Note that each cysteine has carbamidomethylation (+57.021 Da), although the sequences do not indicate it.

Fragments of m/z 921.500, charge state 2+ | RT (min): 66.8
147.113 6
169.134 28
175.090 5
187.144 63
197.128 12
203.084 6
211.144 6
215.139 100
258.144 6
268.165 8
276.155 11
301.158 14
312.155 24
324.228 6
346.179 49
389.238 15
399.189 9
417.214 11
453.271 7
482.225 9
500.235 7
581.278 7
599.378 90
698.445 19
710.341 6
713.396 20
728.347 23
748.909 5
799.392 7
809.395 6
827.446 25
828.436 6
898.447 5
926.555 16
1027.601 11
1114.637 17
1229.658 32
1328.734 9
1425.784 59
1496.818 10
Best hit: TLMAPVDSTVEVPIIEK 99%
Calculated monoisotopic mass: 1840.9856 Da | Bonds covered: 13 of 16 | Observed mass: 1840.985 Da | Residues whose order the peaks leave open: T1-L2, V10-E11, P13-I14
Assignments: {"y1": 147.113, "int(MA-CO)": 175.090, "a2": 187.144, "b2-H2O": 197.128, "int(MA)": 203.084, "int(PI)": 211.144, "b2": 215.139, "y2-H2O": 258.144, "int(APV)": 268.165, "y2": 276.155, "int(PVD)": 312.155, "int(PII)": 324.228, "b3": 346.179, "y3": 389.238, "int(PVDS)": 399.189, "b4": 417.214, "int(PIIE)": 453.271, "int(PVDST)": 500.235, "y5": 599.378, "y6": 698.445, "y13++": 713.396, "y14++": 748.909, "y8": 926.555, "y9": 1027.601, "y10": 1114.637, "y11": 1229.658, "y12": 1328.734, "y13": 1425.784, "y14": 1496.818}

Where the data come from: Sample details: organism: Metallosphaera javensis and Candidatus Micrarchaeota ARM-1; material: whole cells; treatment: co-culture with symbiont ARM-1. Digested with trypsin. Instrument = Orbitrap Exploris 480; fragmentation = HCD.